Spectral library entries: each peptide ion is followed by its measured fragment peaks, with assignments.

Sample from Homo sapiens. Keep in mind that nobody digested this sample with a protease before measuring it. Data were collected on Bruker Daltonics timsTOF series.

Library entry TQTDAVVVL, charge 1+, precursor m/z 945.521
230.108:386 [b2] 286.134:541 [int DAV] 288.118:1167 [int TDA] 311.127:352 331.155:886 [b3] 345.137:542 [int QTD] 359.189:565 369.191:561 371.159:849 385.201:1123 [int DAVV]
387.184:2447 [int TDAV] 398.162:489 400.170:502 410.166:384 416.174:512 [int QTDA] 426.193:373 428.176:765 [b4-H2O] 430.213:470 446.188:1852 [b4] 468.241:654
470.223:1055 472.207:312 481.213:405 482.201:723 486.251:2292 489.229:654 [a5] 497.230:629 498.217:878 499.215:2323 [b5-H2O] 500.218:2942
505.253:713 515.240:1322 517.223:5854 [b5] 527.247:1048 545.251:1074 552.290:539 554.254:568 570.281:770 571.265:2198 580.270:1655
581.257:593 585.320:1022 587.302:576 588.291:2605 [a6] 597.304:345 598.278:7294 [b6-H2O] 599.271:1717 [b6-NH3] 614.310:446 616.289:9999 [b6] 626.313:420
644.307:505 652.338:768 668.352:548 670.334:1754 679.338:516 680.322:689 687.363:1390 [a7] 697.346:4782 [b7-H2O] 698.338:1146 [b7-NH3] 715.359:6991 [b7]
743.391:315 779.375:360 796.412:1247 [b8-H2O] 814.429:2212 [b8]
Estimated confidence: 0.99

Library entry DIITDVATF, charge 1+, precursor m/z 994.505
229.114:623 [b2] 288.137:568 312.152:1379 [int ITD-H2O] 316.144:1128 [int TDV] 320.155:1133 [y3-H2O] 330.160:2785 [int ITD] 342.197:3816 [b3] 387.183:1676 [int TDVA] 399.206:875 401.211:1288
413.196:702 419.221:873 [y4-H2O] 425.234:2182 [b4-H2O] 429.229:1778 [int ITDV] 431.176:1744 443.243:3449 [b4] 445.190:835 453.234:648 470.225:1178 484.208:970
488.230:1650 497.278:705 498.281:889 500.271:1043 502.211:1817 512.283:574 514.266:1521 516.254:1678 522.253:986 526.246:1027
534.247:648 [y5-H2O] 540.261:6742 [b5-H2O] 542.292:586 544.256:5229 558.272:9999 [b5] 570.296:793 583.302:896 585.284:962 587.296:1093 597.281:1063
601.313:627 603.262:692 611.315:1424 613.341:2245 615.294:4877 627.318:856 629.346:3974 [a6] 630.338:700 635.297:1822 [y6-H2O] 639.328:2137 [b6-H2O]
653.311:748 [y6] 657.341:7914 [b6] 683.355:755 692.353:626 698.330:548 700.371:925 710.367:1352 [b7-H2O] 716.340:1774 728.380:4824 [b7] 730.370:814
748.381:892 [y7-H2O] 811.418:1124 [b8-H2O] 829.431:1399 [b8] 976.497:1766 [parent-H2O]
Estimated confidence: 0.99

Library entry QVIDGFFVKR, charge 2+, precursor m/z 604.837
231.090:214 320.118:243 [int DGF] 330.160:420 402.278:684 [y3] 409.213:187 438.228:460 [b4-H2O] 468.246:501 480.284:181 490.292:762 496.237:450 [b5-NH3]
522.294:238 532.823:489 537.311:564 538.321:825 549.345:1711 [y4] 579.357:189 595.316:290 596.327:1874 [parent-NH3^2] 615.311:498 622.397:232
636.379:455 639.375:260 643.309:367 [b6-NH3] 650.392:1521 672.399:209 679.373:444 696.414:1138 [y5] 721.471:389 736.399:397 745.386:204
749.460:1049 753.434:6669 [y6] 763.474:873 766.417:180 767.470:1056 781.473:359 790.411:435 793.418:217 800.429:235 841.447:314
850.435:560 858.474:558 862.549:581 866.462:1393 868.462:9208 [y7] 877.428:298 878.447:193 880.556:1787 933.598:222 951.556:1160
961.562:340 963.536:203 [y8-H2O] 964.523:533 [y8-NH3] 964.575:420 979.591:1909 981.546:9999 [y8] 991.557:431 1080.617:1261 [y9] 1092.636:407 1173.640:900
1190.643:8124 1192.654:693 1208.696:2059 1437.861:302
Estimated confidence: 0.99

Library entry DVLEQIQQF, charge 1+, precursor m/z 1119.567
258.100:862 342.199:1323 [int VLE] 370.205:1290 [int QIQ] 371.193:1653 [int LEQ] 404.185:1466 [y3-H2O] 415.184:868 423.191:1065 429.190:2348 439.219:942 457.223:3657 [b4]
485.242:1556 487.200:1389 500.254:2988 510.247:1205 526.212:1982 528.263:3064 540.227:859 542.279:1084 544.220:4240 550.277:1722
558.234:948 567.268:1181 [b5-H2O] 568.277:2036 581.298:902 584.178:882 585.280:6176 [b5] 592.259:848 599.296:1509 601.246:1322 609.273:1722
611.295:1188 612.282:1919 627.330:1803 629.303:3310 639.293:4782 650.191:1022 657.304:9999 663.337:1460 [y5] 670.372:1091 [a6] 671.317:2026
681.342:1717 [b6-NH3] 685.327:985 698.367:6796 [b6] 711.355:2051 714.333:1680 728.344:3103 738.369:1097 740.391:1946 741.182:877 756.373:8236
775.366:953 781.360:1177 785.390:1114 809.405:893 826.428:1560 [b7] 827.413:5239 841.400:908 843.435:940 857.379:2510 916.474:996
937.477:1001 954.473:1843 [b8] 956.456:2668 1102.527:3740 [parent-NH3]
Estimated confidence: 0.99

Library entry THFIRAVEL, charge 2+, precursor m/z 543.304
239.110:377 [b2] 243.134:157 [y2-H2O] 328.185:112 [b5^2] 342.173:103 386.177:536 [b3] 400.230:158 417.256:148 [int FIR] 428.247:138 436.234:222 443.156:114
463.762:108 471.265:196 488.291:135 [int FIRA] 559.360:341 569.324:253 [y5-H2O] 587.346:831 [y5] 626.360:106 642.307:107 655.359:186 [b5] 664.385:105
672.434:105 682.408:134 [y6-H2O] 688.410:295 696.425:169 698.401:120 [a6] 700.428:2612 [y6] 709.369:245 [b6-NH3] 716.408:866 724.418:224 726.395:528 [b6]
734.412:846 797.475:745 [a7] 808.428:165 [b7-NH3] 825.464:1205 [b7] 829.492:162 [y7-H2O] 847.498:9999 [y7] 853.447:405 858.456:117 872.463:126 879.436:118
926.511:201 [a8] 954.508:1844 [b8] 972.522:483 984.549:2756 [y8] 1024.550:304 1032.557:584 1041.576:159 1067.586:576 1075.549:169 1085.598:4453 [parent]
1449.829:120
Estimated confidence: 0.99

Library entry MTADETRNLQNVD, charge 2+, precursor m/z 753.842
233.101:150 [b2] 286.117:180 [b3-H2O] 347.152:522 [y3] 417.157:149 [int TADE] 420.150:174 457.203:464 [y4-H2O] 475.207:373 [y4] 525.251:344 530.184:145 [b5-H2O] 548.189:471 [b5]
588.272:148 601.269:205 613.292:201 621.798:246 623.790:321 628.784:473 [b11-H2O^2] 638.789:305 665.317:136 678.308:230 [b12-H2O^2] 727.387:242
744.844:139 [parent-H2O^2] 800.388:142 805.346:683 [b7] 837.304:255 857.427:596 919.385:873 [b8] 928.449:389 931.462:169 942.464:206 [y8-NH3] 959.479:817 [y8]
971.450:311 987.423:137 1004.457:603 1029.490:439 1032.472:2815 [b9] 1042.488:951 1070.480:131 1088.529:446 [y9] 1125.526:309 1132.528:601 [a10]
1141.514:398 1142.538:325 [b10-H2O] 1143.541:1007 1146.522:289 1160.528:5815 [b10] 1186.532:256 [y10-NH3] 1203.552:696 [y10] 1229.558:655 1239.533:500 1241.585:654
1257.543:2942 [b11-NH3] 1274.586:9999 [b11] 1275.567:875 1328.623:755 1340.587:670 1345.642:1164 [a12] 1356.608:1540 [b12-NH3] 1373.635:4606 [b12] 1375.642:335 [y12] 1471.631:422
1489.648:1489 1506.667:1650 [parent] 1509.638:549 2011.940:157
Estimated confidence: 0.99